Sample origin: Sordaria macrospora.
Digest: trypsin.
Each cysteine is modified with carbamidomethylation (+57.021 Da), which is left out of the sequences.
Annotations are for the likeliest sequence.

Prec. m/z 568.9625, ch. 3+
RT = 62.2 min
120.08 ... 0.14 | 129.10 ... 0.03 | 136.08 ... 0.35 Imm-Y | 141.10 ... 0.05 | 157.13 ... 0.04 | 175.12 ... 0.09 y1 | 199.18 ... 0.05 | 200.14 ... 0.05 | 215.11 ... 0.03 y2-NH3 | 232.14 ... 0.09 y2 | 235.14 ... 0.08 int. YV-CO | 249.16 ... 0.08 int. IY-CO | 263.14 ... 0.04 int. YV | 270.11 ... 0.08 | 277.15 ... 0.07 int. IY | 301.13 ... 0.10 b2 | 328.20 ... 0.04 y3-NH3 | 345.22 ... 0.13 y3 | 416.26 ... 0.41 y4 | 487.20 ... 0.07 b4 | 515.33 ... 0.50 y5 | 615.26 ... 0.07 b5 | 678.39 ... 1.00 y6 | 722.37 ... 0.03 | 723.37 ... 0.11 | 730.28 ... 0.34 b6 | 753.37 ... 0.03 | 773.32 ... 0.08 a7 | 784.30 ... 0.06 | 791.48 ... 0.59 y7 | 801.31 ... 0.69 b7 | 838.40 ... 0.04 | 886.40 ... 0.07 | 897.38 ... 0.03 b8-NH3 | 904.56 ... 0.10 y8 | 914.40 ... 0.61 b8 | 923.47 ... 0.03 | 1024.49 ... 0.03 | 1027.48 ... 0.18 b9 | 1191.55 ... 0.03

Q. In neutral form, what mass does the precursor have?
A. By the relation M = (m/z − 1.00728) × 3, M is 1703.866 Da.

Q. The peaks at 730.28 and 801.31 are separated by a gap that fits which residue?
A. The gap equals 71.03 and corresponds to alanine (A), which has a residue mass of 71.04.

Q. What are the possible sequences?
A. HYGEQDAIIYVALGR (confident, 99%)

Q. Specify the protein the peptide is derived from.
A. Cupin type-2 domain-containing protein (SMACR_07460, A0A8S8ZIF3), residues 86 to 100.

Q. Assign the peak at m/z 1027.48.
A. The ion b9 gives the peak at m/z 1027.48; it corresponds to the first 9 residues (HYGEQDAII), charge 1+.